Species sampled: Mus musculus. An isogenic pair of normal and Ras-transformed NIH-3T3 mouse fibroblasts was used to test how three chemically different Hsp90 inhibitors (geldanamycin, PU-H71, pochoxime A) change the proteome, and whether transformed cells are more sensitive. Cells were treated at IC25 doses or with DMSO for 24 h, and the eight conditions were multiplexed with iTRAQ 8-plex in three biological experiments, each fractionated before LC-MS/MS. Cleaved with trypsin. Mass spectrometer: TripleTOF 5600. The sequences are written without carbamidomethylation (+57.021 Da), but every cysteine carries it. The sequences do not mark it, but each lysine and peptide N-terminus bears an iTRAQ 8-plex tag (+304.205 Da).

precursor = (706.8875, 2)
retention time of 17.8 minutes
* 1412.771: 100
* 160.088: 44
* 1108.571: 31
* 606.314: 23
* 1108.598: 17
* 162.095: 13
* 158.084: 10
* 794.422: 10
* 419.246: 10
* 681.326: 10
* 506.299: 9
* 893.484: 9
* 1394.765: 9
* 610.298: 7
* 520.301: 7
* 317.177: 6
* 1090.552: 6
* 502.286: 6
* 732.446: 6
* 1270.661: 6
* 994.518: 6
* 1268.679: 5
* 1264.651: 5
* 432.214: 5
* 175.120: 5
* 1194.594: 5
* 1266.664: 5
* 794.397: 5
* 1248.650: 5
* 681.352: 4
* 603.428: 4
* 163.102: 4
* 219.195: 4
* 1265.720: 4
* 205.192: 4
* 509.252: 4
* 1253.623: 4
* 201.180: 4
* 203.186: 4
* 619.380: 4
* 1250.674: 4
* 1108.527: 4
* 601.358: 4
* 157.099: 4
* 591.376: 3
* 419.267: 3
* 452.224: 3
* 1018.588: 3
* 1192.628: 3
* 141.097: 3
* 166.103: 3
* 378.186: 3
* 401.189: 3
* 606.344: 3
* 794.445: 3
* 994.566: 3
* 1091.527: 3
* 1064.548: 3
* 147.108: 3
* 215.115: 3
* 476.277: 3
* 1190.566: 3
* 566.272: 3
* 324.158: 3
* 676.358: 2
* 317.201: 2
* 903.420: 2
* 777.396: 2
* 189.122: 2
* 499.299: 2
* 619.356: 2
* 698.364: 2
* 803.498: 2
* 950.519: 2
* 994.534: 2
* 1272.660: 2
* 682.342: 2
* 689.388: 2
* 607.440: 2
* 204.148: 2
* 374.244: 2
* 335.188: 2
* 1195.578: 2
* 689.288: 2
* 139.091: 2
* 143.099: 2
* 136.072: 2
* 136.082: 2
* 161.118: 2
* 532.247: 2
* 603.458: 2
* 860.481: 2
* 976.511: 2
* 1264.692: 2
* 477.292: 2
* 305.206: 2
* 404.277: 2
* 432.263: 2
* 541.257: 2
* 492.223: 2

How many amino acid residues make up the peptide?
11 amino acid residues.

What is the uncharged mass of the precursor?
The m/z less the proton mass (1.00728), all multiplied by 2, is 1411.760 Da.

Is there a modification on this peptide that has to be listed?
The answer is no.

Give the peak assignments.
- y(8), 794.42
- y(7), 681.33
- y(9), 893.48
- y(6), 610.30
- b(2), 520.30
- b(2)-H2O, 502.29
- b(4), 732.45
- y(1), 175.12
- y(5), 509.25
- b(3), 619.38
- b(3)-H2O, 601.36
- a(3), 591.38
- y(4), 452.22
- b(8), 1018.59
- y(2)-NH3, 215.12
- y(8)-NH3, 777.40
- b(5), 803.50
- y(10), 994.53
- y(10)-H2O, 976.51
- y(5)-NH3, 492.22

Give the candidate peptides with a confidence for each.
NTVIATGGYGR
Probability: 0.99